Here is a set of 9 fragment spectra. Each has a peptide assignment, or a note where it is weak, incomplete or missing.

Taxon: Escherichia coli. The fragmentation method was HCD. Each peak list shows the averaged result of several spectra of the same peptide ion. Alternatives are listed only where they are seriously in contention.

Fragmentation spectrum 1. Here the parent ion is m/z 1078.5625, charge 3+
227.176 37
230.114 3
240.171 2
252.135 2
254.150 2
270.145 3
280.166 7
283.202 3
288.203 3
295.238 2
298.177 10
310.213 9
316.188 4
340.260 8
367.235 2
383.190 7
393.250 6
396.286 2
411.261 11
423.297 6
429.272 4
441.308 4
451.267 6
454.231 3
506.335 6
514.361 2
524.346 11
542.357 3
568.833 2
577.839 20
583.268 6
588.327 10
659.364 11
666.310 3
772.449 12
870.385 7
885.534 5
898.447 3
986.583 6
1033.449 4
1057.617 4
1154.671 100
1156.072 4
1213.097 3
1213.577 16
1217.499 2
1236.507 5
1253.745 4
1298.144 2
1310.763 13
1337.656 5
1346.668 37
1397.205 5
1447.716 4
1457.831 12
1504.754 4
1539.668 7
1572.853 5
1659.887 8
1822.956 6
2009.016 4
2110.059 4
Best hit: LLLTTPGIDAETGEYSDFGVPATILAHYLR (secure, 99%)
Annotated peaks:
227.176 → b2
252.135 → int PAT-H2O
254.150 → int GVP
270.145 → int PAT
288.203 → y2
298.177 → int LTT-H2O
316.188 → int LTT
340.260 → b3
383.190 → int PGID
423.297 → b4-H2O
429.272 → int LLTT
441.308 → b4
451.267 → y3
454.231 → int PGIDA
514.361 → a5
524.346 → b5-H2O
542.357 → b5
568.833 → y10-H2O^2
577.839 → y10^2
583.268 → int PGIDAE
588.327 → y4
659.364 → y5
772.449 → y6
885.534 → y7
986.583 → y8
1057.617 → y9
1154.671 → y10
1213.097 → y22^2
1253.745 → y11
1298.144 → y24^2
1310.763 → y12
1337.656 → y25-H2O^2
1346.668 → y25^2
1397.205 → y26^2
1447.716 → y27^2
1457.831 → y13
1572.853 → y14
1659.887 → y15
1822.956 → y16
2009.016 → y18
2110.059 → y19

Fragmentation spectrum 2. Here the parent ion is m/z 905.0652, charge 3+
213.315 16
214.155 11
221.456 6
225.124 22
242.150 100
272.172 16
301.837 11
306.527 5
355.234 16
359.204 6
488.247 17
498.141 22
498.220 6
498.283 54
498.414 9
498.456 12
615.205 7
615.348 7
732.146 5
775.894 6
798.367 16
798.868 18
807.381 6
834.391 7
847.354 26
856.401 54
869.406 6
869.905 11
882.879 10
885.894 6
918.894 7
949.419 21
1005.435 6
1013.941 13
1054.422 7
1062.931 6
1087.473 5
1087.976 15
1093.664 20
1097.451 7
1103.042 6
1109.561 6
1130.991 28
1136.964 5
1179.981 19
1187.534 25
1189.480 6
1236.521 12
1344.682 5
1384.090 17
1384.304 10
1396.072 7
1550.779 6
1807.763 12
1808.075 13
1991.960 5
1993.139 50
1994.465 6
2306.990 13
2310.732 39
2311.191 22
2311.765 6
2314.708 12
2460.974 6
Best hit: LQISFEC(cam)AAPEVDET(ph)PRSDESPR (uncertain, 55%); or LQISFEC(cam)AAPEVDETPRS(ph)DESPR (outside chance, 30%)
The site of the modification is ambiguous.
Annotated peaks under the best match:
214.155 → a2
225.124 → b2-NH3
242.150 → b2
272.172 → y2
355.234 → b3
359.204 → y3
488.247 → y4
798.367 → y14-H3PO4^2
798.868 → y14-H3PO4^2 isotope
847.354 → y14^2
869.406 → y16-H3PO4^2
869.905 → y16-H3PO4^2 isotope
882.879 → y15^2
1013.941 → y18-H3PO4^2
1054.422 → y18-NH3^2
1062.931 → y18^2
1087.473 → y19-H3PO4^2
1130.991 → y20-H3PO4^2
1179.981 → y20^2
1187.534 → y21-H3PO4^2
1236.521 → y21^2

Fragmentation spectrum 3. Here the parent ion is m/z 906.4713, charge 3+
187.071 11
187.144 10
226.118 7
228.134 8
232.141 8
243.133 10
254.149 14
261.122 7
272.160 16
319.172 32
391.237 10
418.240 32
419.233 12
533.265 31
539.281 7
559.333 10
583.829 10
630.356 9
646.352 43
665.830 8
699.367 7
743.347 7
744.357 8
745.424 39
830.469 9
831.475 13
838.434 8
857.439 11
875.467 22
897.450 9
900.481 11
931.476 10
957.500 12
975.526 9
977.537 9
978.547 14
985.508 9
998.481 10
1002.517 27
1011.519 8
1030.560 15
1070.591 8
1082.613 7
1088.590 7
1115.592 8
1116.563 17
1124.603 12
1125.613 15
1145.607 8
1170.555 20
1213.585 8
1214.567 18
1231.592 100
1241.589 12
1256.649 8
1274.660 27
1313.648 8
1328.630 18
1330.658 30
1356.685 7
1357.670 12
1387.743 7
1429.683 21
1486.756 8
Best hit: LTGFLN(deam)NITLGELVN(deam)NQEVLDVSGR (uncertain, 45%); or LTGFLNN(deam)ITLGELVN(deam)NQEVLDVSGR (uncertain, 45%)
The site of the modification is ambiguous.
Annotated peaks under the best match:
187.071 → int GE
187.144 → a2
228.134 → int NI
232.141 → y2
243.133 → int EL
254.149 → b3-H2O
272.160 → b3
319.172 → y3
391.237 → a4
418.240 → y4
419.233 → b4
533.265 → y5
646.352 → y6
665.830 → y12^2
744.357 → b7-NH3
745.424 → y7
857.439 → b8-NH3
957.500 → b9-H2O
1002.517 → y9
1070.591 → b10-H2O
1088.590 → b10
1116.563 → y10
1145.607 → b11
1213.585 → y11-H2O
1214.567 → y11-NH3
1231.592 → y11
1256.649 → b12-H2O
1274.660 → b12
1313.648 → y12-NH3
1330.658 → y12
1387.743 → b13

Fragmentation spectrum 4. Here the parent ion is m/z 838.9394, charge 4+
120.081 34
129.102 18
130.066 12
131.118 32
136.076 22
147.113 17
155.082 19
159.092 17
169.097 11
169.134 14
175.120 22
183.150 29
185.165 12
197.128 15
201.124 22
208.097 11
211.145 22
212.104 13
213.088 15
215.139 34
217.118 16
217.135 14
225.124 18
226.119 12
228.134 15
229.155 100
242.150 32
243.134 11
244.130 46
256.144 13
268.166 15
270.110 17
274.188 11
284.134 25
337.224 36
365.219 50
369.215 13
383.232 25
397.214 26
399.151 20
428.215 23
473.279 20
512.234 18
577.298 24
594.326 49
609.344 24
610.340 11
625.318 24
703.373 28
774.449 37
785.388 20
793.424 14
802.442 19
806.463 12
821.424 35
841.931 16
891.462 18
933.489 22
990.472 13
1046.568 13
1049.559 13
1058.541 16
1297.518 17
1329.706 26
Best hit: LQPGDEIIVSVAEHHAN(deam)LVPWLMVAQQTGAK (uncertain, 60%)
Annotated peaks:
129.102 → y1-H2O
147.113 → y1
159.092 → imm. W
201.124 → y2-NH3
225.124 → b2-NH3
242.150 → b2
244.130 → y5-NH3^2
703.373 → y7
802.442 → y8
933.489 → y9
1046.568 → y10
1329.706 → y12

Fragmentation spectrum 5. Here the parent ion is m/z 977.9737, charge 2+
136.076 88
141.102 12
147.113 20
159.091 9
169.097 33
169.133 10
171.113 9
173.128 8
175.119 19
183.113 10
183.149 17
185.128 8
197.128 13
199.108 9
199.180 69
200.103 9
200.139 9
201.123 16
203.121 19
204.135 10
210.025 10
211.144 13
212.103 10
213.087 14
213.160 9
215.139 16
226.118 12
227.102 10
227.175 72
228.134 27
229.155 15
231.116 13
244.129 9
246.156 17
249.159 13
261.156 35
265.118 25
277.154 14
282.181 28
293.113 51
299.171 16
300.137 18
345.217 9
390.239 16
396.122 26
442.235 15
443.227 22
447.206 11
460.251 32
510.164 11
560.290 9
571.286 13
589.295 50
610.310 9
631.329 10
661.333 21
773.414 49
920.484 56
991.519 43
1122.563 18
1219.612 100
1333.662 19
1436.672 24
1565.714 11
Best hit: LLYECNPMAFLAEQAGGK (secure, 99%)
Annotated peaks:
136.076 → imm. Y
147.113 → y1
185.128 → int LA
199.180 → a2
200.103 → int QA
204.135 → y2
212.103 → int NP
227.175 → b2
244.129 → y3-NH3
249.159 → int LY-CO
261.156 → y3
265.118 → int YE-CO
277.154 → int LY
293.113 → int YE
300.137 → int PMA
390.239 → b3
396.122 → int YEC
442.235 → int LAEQ
443.227 → y5-NH3
447.206 → int PMAF
460.251 → y5
510.164 → int YECN
560.290 → int PMAFL
571.286 → y6-H2O
589.295 → y6
610.310 → y12^2
631.329 → int PMAFLA
773.414 → y8
920.484 → y9
991.519 → y10
1122.563 → y11
1219.612 → y12
1333.662 → y13
1436.672 → y14
1565.714 → y15

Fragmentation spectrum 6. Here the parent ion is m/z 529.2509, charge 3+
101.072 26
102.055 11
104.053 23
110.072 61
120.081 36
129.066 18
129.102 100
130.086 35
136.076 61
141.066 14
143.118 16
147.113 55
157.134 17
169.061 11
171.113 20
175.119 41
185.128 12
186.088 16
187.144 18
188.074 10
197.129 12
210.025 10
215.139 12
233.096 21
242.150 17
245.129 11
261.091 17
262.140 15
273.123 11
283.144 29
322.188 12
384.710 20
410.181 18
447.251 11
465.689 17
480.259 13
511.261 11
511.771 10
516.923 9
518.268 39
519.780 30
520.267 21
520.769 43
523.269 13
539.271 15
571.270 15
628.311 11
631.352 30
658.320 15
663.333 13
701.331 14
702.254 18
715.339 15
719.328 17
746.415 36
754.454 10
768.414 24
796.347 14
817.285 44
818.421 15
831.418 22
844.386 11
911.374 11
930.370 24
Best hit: MEAIINSM(ox)TM(ox)KER (probable, 90%)
Annotated peaks:
102.055 → imm. E
104.053 → imm. M
175.119 → y1
233.096 → a2
261.091 → b2
539.271 → y9-CH4SO^2
571.270 → y9^2
663.333 → y11^2
719.328 → y12-NH3^2

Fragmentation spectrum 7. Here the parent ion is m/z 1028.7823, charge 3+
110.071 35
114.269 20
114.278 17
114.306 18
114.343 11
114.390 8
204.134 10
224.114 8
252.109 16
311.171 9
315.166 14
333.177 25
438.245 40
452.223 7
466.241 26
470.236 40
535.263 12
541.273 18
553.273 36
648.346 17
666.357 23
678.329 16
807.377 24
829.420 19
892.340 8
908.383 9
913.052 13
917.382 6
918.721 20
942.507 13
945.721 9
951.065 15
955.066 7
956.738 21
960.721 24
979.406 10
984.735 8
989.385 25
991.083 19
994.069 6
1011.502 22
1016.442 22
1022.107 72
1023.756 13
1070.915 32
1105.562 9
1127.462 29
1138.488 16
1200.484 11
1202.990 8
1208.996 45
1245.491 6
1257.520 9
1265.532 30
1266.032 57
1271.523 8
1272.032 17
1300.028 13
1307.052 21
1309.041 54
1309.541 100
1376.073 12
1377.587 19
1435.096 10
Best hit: LTNHSLYLYGHCAEGDCREDEHAHEGK (probable, 90%)
Annotated peaks:
110.071 → imm. H
204.134 → y2
311.171 → b3-H2O
315.166 → y3-H2O
333.177 → y3
438.245 → a4
452.223 → y4-H2O
466.241 → b4
470.236 → y4
535.263 → b5-H2O
541.273 → y5
553.273 → b5
648.346 → b6-H2O
666.357 → b6
678.329 → y6
807.377 → y7
829.420 → b7
942.507 → b8
991.083 → y26^3
1105.562 → b9

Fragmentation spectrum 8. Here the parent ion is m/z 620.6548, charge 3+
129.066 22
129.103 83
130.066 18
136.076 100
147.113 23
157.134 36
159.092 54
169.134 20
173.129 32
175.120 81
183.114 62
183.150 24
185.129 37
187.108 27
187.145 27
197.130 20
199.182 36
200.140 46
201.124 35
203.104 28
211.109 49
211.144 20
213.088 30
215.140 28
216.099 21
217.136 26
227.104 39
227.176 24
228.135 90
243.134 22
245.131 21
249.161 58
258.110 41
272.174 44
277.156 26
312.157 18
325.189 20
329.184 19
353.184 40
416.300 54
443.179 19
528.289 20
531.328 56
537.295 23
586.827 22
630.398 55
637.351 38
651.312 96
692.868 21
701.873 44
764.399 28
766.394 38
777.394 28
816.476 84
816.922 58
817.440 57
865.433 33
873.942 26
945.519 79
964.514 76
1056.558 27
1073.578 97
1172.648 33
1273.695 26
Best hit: LNTEETVQEWVDKIR (secure, 99%)
Annotated peaks:
159.092 → imm. W
173.129 → int TV-CO
175.120 → y1
183.114 → int TV-H2O
200.140 → a2
201.124 → int TV
211.109 → b2-NH3
216.099 → int NT
228.135 → b2
258.110 → int QE
312.157 → b3-NH3
329.184 → b3
416.300 → y3
528.289 → y8-H2O^2
531.328 → y4
537.295 → y8^2
586.827 → y9^2
630.398 → y5
637.351 → y10^2
692.868 → y11-H2O^2
701.873 → y11^2
766.394 → y12^2
816.476 → y6
816.922 → y13^2
865.433 → y14-NH3^2
873.942 → y14^2
945.519 → y7
1056.558 → y8-NH3
1073.578 → y8
1172.648 → y9
1273.695 → y10

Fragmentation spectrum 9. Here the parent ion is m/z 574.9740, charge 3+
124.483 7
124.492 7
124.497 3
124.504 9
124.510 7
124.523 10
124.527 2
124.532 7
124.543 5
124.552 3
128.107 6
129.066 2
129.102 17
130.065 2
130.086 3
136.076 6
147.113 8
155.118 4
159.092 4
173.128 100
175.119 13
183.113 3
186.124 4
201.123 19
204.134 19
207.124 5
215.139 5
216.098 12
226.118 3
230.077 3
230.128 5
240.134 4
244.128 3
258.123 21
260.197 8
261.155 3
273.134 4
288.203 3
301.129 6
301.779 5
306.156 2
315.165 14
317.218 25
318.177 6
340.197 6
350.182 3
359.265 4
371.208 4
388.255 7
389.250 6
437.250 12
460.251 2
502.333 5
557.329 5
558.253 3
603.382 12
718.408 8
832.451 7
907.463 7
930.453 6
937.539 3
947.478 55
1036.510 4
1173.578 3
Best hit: LSGVYEHHILHPHAL (probable, 90%)
Annotated peaks:
136.076 → imm. Y
173.128 → a2
183.113 → b2-H2O
201.123 → b2
226.118 → int SGV-H2O
240.134 → b3-H2O
244.128 → int SGV
306.156 → int PHA
340.197 → y3
437.250 → y4
937.539 → y8
1036.510 → b9